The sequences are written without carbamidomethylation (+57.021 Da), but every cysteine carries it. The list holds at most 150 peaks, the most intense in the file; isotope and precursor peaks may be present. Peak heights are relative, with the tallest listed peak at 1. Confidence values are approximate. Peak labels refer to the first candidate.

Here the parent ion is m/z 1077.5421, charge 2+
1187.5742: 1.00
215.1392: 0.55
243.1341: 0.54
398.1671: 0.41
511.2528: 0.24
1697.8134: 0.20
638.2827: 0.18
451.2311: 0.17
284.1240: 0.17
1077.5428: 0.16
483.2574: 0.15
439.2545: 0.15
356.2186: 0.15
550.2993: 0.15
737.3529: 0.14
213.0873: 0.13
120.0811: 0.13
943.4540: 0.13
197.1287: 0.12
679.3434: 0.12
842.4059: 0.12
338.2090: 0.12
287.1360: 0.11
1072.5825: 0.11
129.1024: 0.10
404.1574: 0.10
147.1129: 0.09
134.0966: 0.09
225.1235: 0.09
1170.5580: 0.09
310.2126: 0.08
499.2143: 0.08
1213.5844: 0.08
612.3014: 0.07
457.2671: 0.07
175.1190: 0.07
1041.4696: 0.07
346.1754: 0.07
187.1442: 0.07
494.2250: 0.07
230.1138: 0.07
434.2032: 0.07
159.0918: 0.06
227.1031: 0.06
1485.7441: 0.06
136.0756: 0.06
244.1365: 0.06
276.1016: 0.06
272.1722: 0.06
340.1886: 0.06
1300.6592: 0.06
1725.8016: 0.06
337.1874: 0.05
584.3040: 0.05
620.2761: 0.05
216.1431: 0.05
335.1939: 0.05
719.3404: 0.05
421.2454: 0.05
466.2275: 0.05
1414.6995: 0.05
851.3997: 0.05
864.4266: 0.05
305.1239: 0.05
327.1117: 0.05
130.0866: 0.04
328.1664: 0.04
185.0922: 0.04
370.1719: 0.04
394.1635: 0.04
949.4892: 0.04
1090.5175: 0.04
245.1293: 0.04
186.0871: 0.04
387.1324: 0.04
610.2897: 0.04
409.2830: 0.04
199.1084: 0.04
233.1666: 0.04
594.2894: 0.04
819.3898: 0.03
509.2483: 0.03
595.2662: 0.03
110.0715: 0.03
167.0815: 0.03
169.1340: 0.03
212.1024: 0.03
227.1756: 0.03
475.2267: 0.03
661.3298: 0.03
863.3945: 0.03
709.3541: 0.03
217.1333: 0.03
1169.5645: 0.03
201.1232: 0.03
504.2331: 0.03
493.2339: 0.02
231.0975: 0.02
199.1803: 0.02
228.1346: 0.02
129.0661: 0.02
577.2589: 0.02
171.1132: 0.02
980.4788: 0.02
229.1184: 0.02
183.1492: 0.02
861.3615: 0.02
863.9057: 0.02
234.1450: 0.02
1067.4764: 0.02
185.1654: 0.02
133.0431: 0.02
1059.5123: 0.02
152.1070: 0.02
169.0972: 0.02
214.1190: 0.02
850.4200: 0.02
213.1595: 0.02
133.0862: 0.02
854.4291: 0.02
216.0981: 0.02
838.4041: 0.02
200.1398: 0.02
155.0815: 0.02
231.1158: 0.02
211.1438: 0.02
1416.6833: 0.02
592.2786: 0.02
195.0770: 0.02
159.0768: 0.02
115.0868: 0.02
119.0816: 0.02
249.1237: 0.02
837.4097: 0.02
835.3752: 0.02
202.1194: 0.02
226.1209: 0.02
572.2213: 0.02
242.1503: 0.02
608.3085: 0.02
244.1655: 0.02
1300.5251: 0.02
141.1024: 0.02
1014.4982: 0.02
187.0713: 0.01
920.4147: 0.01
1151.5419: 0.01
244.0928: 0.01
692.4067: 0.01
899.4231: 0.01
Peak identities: 147.11 = y1 +K, 337.19 = y2 +W(kyn), 451.23 = y3 +N, 550.30 = y4 +V, 679.34 = y5 +E, 842.41 = y6 +Y, 943.45 = y7 +T, 1090.52 = y8 +F, 1187.57 = y9 +P, 594.29 = y9++, 1300.66 = y10 +I, 1414.70 = y11 +N, 1485.74 = y12 +A, 1697.81 = y14 +PD, 243.13 = b2 +EL, 356.22 = b3 +L, 457.27 = b4 +T, 854.43 = b8, 129.10 = y1-H2O, 130.09 = y1-NH3, 434.20 = y3-NH3, 661.33 = y5-H2O, 1169.56 = y9-H2O, 1170.56 = y9-NH3, 225.12 = b2-H2O, 338.21 = b3-H2O, 439.25 = b4-H2O, 215.14 = a2, 1077.54 = p++, 159.08 = internal DA-CO, 171.11 = internal TP-CO, 183.15 = internal IP-CO, 185.09 = internal PD-CO, 186.09 = internal AN, 187.07 = internal DA, 199.11 = internal TP, 199.18 = internal LL-CO, 200.14 = internal NI-CO, 201.12 = internal EV-CO, 211.14 = internal IP, 213.09 = internal PD, 214.12 = internal VN, 217.13 = internal PF-CO, 227.18 = internal LL, 228.13 = internal NI, 229.12 = internal EV, 245.13 = internal PF, 249.12 = internal FT, 284.12 = internal PDA, 305.12 = internal NW(kyn), 328.17 = internal PFT-H2O, 346.18 = internal PFT, 394.16 = internal TYE, 398.17 = internal PDAN, 493.23 = internal TYEV, 511.25 = internal PDANI, 608.31 = internal PDANIP, 638.28 = internal PFTYE, 737.35 = internal PFTYEV, 120.08 = imm. F, 136.08 = imm. Y, 159.09 = imm. W, 216.14 = a2 iso1, 244.14 = b2 iso1
Peptide call: ELLTPDANIPFTYEVNW(kyn)K (fairly confident)
Chemical formula: C100H148N22O31
Theoretical neutral mass: 2153.0681 Da
Precursor mass error: +0.7 ppm
Share of listed intensity explained: 67%
Bonds covered: 15 of 17
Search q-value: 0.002
Neutral mass: 2153.070 Da

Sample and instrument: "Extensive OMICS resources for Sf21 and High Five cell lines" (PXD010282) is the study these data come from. Species in the dataset: Spodoptera frugiperda and Trichoplusia ni. Digested with trypsin. Fragment m/z values are singly charged equivalents where a charge could be assigned, and as recorded otherwise.